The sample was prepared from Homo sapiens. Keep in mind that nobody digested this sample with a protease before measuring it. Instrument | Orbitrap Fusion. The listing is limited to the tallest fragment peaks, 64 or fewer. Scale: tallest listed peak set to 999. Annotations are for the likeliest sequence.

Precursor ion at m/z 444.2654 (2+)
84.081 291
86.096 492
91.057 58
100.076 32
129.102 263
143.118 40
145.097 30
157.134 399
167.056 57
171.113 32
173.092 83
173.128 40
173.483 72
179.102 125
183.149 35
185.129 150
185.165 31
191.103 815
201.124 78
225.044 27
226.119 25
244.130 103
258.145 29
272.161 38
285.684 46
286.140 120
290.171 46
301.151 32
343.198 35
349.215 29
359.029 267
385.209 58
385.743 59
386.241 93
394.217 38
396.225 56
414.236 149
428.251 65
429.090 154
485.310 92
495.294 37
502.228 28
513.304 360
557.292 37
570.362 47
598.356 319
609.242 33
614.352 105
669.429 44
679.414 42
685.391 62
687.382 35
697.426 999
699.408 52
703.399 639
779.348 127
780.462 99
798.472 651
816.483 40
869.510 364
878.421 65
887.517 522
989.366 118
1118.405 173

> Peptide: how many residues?
It contains 9 residues.

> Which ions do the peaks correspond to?
mz,ion
697.426,b7
191.103,y2
798.472,b8
703.399,y7
887.517,p
86.096,imm. L/I
157.134,a2
598.356,b6
84.081,imm. K-NH3
185.129,b2
414.236,internal-IKDG
286.140,internal-DGI
244.130,internal-KD
780.462,b8-H2O
173.092,y2-H2O
201.124,internal-VT
428.251,b4
685.391,y7-H2O
385.209,internal-DGIV
570.362,a6
290.171,y3
669.429,a7
679.414,b7-H2O
143.118,internal-GI-CO
816.483,y8
173.128,internal-VT-CO
272.161,y3-H2O
557.292,y6-H2O
343.198,y7-H2O²⁺
301.151,internal-KDG
171.113,internal-GI
349.215,b7²⁺

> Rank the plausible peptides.
#1 AIKDGIVTA (confident, 99%)

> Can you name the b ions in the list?
b2, b4, b6, b7 and b8.

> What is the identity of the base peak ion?
The ion b7 gives the peak at m/z 697.426; it corresponds to the first 7 residues (AIKDGIV), charge 1+.

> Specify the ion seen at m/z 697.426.
That peak, m/z 697.426, is b7: the first 7 residues (AIKDGIV), charge 1+.

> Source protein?
Teneurin-1 (TENM1, Q9UKZ4), residues 2529 to 2537.